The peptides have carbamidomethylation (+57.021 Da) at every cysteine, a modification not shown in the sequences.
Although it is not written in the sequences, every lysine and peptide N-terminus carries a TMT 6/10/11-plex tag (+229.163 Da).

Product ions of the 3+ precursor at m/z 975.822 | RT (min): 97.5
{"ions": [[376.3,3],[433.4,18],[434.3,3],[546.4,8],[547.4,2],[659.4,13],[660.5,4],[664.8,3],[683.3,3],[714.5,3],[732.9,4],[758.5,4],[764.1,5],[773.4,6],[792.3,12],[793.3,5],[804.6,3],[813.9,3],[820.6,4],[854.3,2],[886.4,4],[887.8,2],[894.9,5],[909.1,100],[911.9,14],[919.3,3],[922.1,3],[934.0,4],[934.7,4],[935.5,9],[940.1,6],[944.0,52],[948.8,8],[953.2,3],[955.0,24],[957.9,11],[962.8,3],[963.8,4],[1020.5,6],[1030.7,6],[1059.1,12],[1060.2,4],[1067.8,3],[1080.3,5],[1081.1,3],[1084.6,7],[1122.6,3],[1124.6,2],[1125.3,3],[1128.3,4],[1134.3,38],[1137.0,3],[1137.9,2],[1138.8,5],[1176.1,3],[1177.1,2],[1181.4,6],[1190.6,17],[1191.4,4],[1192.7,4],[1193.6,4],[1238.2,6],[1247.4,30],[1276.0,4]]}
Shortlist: not identified

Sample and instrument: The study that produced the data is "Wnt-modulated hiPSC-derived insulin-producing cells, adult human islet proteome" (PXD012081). The sample comes from Homo sapiens. Proteins were digested with trypsin. Precursors were fragmented using CID; instrument: Orbitrap Fusion. Low-resolution MS/MS; allow 0.5 m/z on fragment masses.